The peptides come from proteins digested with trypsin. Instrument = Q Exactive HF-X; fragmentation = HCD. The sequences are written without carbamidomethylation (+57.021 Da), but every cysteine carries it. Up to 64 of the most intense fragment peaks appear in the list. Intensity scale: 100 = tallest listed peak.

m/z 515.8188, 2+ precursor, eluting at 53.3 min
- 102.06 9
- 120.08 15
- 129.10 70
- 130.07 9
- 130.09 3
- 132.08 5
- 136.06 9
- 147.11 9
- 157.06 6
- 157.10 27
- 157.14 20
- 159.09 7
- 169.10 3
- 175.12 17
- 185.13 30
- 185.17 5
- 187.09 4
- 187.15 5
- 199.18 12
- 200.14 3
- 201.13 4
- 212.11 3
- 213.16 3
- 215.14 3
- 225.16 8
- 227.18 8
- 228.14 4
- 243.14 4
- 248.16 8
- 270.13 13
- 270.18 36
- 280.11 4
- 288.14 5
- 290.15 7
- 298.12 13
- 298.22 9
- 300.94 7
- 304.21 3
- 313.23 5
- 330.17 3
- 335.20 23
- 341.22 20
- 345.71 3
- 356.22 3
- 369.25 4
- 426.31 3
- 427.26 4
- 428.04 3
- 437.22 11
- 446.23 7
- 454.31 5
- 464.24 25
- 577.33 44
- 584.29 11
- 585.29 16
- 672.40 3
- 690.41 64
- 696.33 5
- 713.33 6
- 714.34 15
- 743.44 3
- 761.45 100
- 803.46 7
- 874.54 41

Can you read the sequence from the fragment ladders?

For precursor m/z 515.8188 and charge 2+: neutral mass 1029.623 Da.

In the y series, reading runs from the C-terminus and begins at water plus a proton (19.018):
y1 147.11: +128.09 = K
y2 248.16: +101.05 = T
y3 335.20: +87.04 = S
y4 464.24: +129.04 = E
y5 577.33: +113.09 = L/I
y6 690.41: +113.08 = L/I
y7 761.45: +71.04 = A
y8 874.54: +113.09 = L/I
Last y -> MH+ (whole peptide): 156.09 = possibly R, or G + V (order not shown)

b ions in order from the N-terminus, measured from a proton (1.007):
b? 157.10: +156.09 = possibly R, or G + V (order not shown)
b? 270.18: +113.08 = L/I
b? 341.22: +71.04 = A
b? 454.31: +113.09 = L/I

What the steps support is [gap 156.09]LALLESTK; they leave the rest open. L stands for leucine or isoleucine, which have the same mass.

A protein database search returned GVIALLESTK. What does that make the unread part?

The gap of 156.09 is GV, calculated 156.090.
Peptide mass: 1029.607 Da (calculated).

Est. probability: 0.99
Assigned peaks:
102.06  Imm-E
129.10  a2
130.09  y1-NH3
147.11  y1
157.10  b2
157.14  internal IA-CO
185.13  internal IA
185.17  internal VI-CO
199.18  internal LL-CO
213.16  internal VI
215.14  internal LE-CO
227.18  internal LL
243.14  internal LE
248.16  y2
270.18  b3
298.22  internal IAL
313.23  a4
330.17  internal LES
335.20  y3
341.22  b4
345.71  y6²⁺
356.22  internal LLE
426.31  a5
427.26  internal ALLE
446.23  y4-H2O
454.31  b5
464.24  y4
577.33  y5
672.40  y6-H2O
690.41  y6
743.44  y7-H2O
761.45  y7
874.54  y8